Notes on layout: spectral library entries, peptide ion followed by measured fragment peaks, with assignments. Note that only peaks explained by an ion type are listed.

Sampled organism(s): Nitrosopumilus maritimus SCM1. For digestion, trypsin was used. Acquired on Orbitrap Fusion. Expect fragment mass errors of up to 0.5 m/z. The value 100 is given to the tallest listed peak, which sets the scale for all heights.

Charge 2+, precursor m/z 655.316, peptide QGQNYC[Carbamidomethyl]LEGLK
129.2|43 = y1-H2O
147.1|47 = y1
168.1|15 = b2-H2O
186.2|25 = b2
297.1|42 = b3-NH3
314.2|10 = b3
317.3|72 = y3
410.2|10 = b4-H2O
411.2|32 = b4-NH3
428.3|23 = b4
441.8|11 = y7 2+
446.3|42 = y4
541.3|29 = y5-H2O
559.4|33 = y5
560.5|12 = y5 M+1
574.3|43 = b5-NH3
575.3|13 = b5-NH3 M+1
646.3|100 = parent-H2O 2+
719.4|79 = y6
720.5|23 = y6 M+1
882.5|60 = y7
883.5|32 = y7 M+1
979.5|24 = y8-NH3
980.5|10 = y8-NH3 M+1
996.5|53 = y8
997.5|42 = y8 M+1
1032.5|17 = b9-H2O
1124.6|12 = y9
1181.5|14 = y10
How sure: 0.99

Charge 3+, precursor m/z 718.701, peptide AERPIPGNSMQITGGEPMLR
175.1|7 = y1
201.1|14 = b2
357.3|9 = b3
461.7|15 = b9 2+
516.4|30 = y4
517.4|8 = y4 M+1
539.4|9 = a5
542.4|7 = y10-H2O 2+
567.4|44 = b5
568.4|13 = b5 M+1
591.3|15 = b11 2+
647.9|11 = b12 2+
702.4|24 = y6
759.4|77 = y7
760.5|31 = y7 M+1
835.5|18 = b8
850.5|43 = y16 2+
860.5|100 = y8
861.5|40 = y8 M+1
904.5|13 = b9-H2O
922.5|22 = b9
923.6|14 = b9 M+1
973.6|36 = y9
974.5|21 = y9 M+1
1053.5|24 = b10
1054.6|18 = b10 M+1
1084.7|8 = y10-NH3
1101.6|23 = y10
1102.6|14 = y10 M+1
1181.6|25 = b11
1182.6|18 = b11 M+1
How sure: 0.99